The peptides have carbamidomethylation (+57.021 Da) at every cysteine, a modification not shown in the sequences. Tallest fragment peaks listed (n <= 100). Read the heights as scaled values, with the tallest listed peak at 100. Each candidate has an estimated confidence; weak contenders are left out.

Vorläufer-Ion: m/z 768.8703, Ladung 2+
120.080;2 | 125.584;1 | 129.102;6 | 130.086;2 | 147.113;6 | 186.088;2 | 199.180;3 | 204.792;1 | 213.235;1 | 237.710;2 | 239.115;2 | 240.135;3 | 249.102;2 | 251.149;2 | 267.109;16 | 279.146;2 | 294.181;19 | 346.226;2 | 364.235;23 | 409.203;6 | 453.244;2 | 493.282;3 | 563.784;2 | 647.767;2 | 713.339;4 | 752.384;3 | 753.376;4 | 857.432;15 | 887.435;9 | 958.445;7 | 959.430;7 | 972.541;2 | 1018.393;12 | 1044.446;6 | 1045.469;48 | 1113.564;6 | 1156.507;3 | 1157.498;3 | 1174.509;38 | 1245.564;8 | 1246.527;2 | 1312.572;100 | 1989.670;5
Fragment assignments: F immonium 120.080, y1-H2O 129.102, y1-NH3 130.086, y1 147.113, a2 199.180, y2 294.181, b3-H2O 346.226, b3 364.235, y3 409.203, b4 493.282, y9 1044.446
Best match: IIHESGFTNEDFK
Probability: 0.90
Not ruled out: none close
Modifications: none
Molecular formula: C69H101N17O23
Monoisotopic mass: 1535.7256 Da
Mass error: +0.3 ppm
Intensity explained: 20%
Cleavages seen: 5 of 12

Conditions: The study's record names Spodoptera frugiperda and Trichoplusia ni. The sample: strain: High Five; material: cells; extract: tryptic peptides, high pH reversed-phase prefractionated; method: MaxQuant Andromeda peak list, HCD FTMS. The protein sample was treated with trypsin for digestion. Where isotope peaks gave a fragment's charge, it was converted to its singly charged m/z.